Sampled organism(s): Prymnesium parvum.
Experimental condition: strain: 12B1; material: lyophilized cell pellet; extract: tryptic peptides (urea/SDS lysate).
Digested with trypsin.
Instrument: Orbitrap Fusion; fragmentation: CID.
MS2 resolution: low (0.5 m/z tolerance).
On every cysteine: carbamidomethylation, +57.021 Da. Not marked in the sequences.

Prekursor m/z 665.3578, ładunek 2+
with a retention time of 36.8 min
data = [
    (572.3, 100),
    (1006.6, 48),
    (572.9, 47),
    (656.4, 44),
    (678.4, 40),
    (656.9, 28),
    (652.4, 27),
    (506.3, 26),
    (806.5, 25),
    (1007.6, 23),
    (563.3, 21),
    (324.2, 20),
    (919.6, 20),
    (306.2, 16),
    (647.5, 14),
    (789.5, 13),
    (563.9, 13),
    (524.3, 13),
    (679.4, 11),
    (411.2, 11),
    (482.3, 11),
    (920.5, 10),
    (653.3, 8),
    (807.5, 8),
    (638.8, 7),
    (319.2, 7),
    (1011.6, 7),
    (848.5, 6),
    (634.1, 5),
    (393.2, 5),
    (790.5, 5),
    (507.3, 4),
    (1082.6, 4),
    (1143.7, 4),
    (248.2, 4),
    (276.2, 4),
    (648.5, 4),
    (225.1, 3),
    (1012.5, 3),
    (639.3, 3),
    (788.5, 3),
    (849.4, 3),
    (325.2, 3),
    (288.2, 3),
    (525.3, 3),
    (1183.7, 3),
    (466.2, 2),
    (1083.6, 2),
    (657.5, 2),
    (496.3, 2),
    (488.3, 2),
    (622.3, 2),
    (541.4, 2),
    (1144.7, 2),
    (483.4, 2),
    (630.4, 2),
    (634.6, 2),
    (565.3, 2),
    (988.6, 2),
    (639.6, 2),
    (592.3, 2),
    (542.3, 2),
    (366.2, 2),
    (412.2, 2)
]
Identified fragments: 572.3 [y10^2]; 1006.6 [y9]; 656.4 [p-18^2]; 678.4 [y6]; 652.4 [b6]; 506.3 [b5-18]; 806.5 [y7]; 1007.6 [y9+i]; 563.3 [y5-18 or y10-18^2]; 324.2 [b3]; 919.6 [y8]; 306.2 [b3-18]; 789.5 [y7-17]; 524.3 [b5]; 679.4 [y6+i]; 411.2 [b4]; 482.3 [y4]; 920.5 [y8+i]; 653.3 [b6+i]; 807.5 [y7+i]; 319.2 [y3]; 1011.6 [b9]; 848.5 [b8]; 393.2 [b4-18]; 790.5 [y7-17+i]; 507.3 [b5-18+i]; 1082.6 [b10]; 1143.7 [y10]; 248.2 [y2]; 1012.5 [b9+i]; 788.5 [y7-18]; 849.4 [b8+i]; 525.3 [b5+i]; 1183.7 [b11]; 1083.6 [b10+i]; 496.3 [a5]; 1144.7 [y10+i]; 483.4 [y4+i]; 988.6 [y9-18]; 412.2 [b4+i]
Candidate: SVHSLQPVYATK (99%)
Modified residues: none
Formula: C60H96N16O18
Monoisotopic mass: 1328.7089 Da
Cleavages seen: 9 of 11
Source protein: Amine oxidase (AB1Y20_022951, A0AB34JET0)
Location: 278-289
Organism: Prymnesium parvum
Measured neutral mass: 1328.701 Da